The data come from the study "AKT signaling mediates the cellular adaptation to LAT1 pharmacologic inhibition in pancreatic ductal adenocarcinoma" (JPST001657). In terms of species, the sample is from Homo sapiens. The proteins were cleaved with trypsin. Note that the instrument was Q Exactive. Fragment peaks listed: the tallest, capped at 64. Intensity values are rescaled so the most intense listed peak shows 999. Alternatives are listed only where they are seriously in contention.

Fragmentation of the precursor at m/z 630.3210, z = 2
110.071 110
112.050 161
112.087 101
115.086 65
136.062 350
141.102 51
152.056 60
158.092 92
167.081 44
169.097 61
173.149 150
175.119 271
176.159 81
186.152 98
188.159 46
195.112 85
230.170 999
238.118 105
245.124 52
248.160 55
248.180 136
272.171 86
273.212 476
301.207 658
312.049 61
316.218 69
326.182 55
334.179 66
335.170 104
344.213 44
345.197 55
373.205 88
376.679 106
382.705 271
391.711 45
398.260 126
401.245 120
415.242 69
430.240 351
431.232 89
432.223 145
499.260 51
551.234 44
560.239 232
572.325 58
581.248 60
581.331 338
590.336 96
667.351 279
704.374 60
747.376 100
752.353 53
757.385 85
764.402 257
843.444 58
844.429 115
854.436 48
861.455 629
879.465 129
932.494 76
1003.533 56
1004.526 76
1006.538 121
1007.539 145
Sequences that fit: {"[TMT6plex]-APPPAS[Phospho]PASR": "secure"}
Mods: a TMT 6/10/11-plex tag on the N-terminus and phosphorylation on S6
Molecular formula: C49[13C]4H88N14[15N]O18P
Theoretical neutral mass: 1258.6274 Da
Mass error: +0.0 ppm
Share of listed intensity explained: 56%
Bonds covered: 4 of 9
Taxon: Homo sapiens
Observed mass: 1258.627 Da
Order not fixed by the main ion series: P3-S6, P7-S9
What each peak is:
175.119  y1
430.240  y4
301.207  b1
398.260  b2
158.092  y1-NH3
245.124  y2-NH3
499.260  y5-H3PO4
667.351  y7-H3PO4
334.179  y7-H3PO4++
764.402  y8-H3PO4
382.705  y8-H3PO4++
861.455  y9-H3PO4
431.232  y9-H3PO4++
273.212  a1
581.331  prec-H3PO4++
141.102  internal-PA-CO
169.097  internal-PA
195.112  internal-PP
112.087  imm R-NH3
230.170  tag ion